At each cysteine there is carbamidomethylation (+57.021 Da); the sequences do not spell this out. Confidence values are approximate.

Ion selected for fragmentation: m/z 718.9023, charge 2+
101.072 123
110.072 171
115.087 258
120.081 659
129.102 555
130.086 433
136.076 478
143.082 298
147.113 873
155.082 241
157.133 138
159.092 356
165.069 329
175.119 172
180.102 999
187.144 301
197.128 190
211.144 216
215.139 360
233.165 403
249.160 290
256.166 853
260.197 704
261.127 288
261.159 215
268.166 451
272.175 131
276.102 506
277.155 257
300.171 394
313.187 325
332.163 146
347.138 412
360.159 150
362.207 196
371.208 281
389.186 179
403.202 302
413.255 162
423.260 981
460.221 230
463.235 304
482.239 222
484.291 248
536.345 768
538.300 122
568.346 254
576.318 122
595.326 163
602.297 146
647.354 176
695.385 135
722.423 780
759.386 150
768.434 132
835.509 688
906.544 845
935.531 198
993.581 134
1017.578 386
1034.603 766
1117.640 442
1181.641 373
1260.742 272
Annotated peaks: imm(Q) (101.072), a2+ (115.087), y1-H2O+ (129.102), y1-NH3+ (130.086), imm(Y) (136.076), b2+ (143.082), y1+ (147.113), imm(W) (159.092), internal-LY-CO (249.160), b3+ (256.166), y2+ (260.197), internal-IM[Oxidation] (261.127), internal-LW-CO (272.175), internal-M[Oxidation]Q (276.102), internal-LY (277.155), internal-LW (300.171), internal-QAL (313.187), internal-AIM[Oxidation] (332.163), internal-M[Oxidation]QA (347.138), internal-ALW (371.208), internal-IM[Oxidation]Q (389.186), b4+ (403.202), internal-LWL (413.255), y3+ (423.260), internal-AIM[Oxidation]Q (460.221), internal-WLY (463.235), internal-ALWL (484.291), y4+ (536.345), b6-CH4SO+ (538.300), internal-LWLY (576.318), b6+ (602.297), y5+ (722.423), y6+ (835.509), y7+ (906.544), y8-NH3+ (1017.578), y8+ (1034.603), y9-CH4SO+ (1117.640), y9+ (1181.641)
Top candidate: AAIM[Oxidation]QALWLYIK
Estimated probability: 99%
Modifications: oxidation on M4
Formula: C69H109N15O16S
Mass error: +0.2 ppm
Intensity explained: 69%
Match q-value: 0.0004
Source protein: SWI/SNF-related matrix-associated actin-dependent regulator of chromatin subfamily D member 2 (SMARCD2, Q92925)
Taxon: Homo sapiens
Neutral mass: 1435.790 Da
Stretches of unproven order: none

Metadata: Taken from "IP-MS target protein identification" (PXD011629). enzyme=trypsin. The fragmentation method was HCD.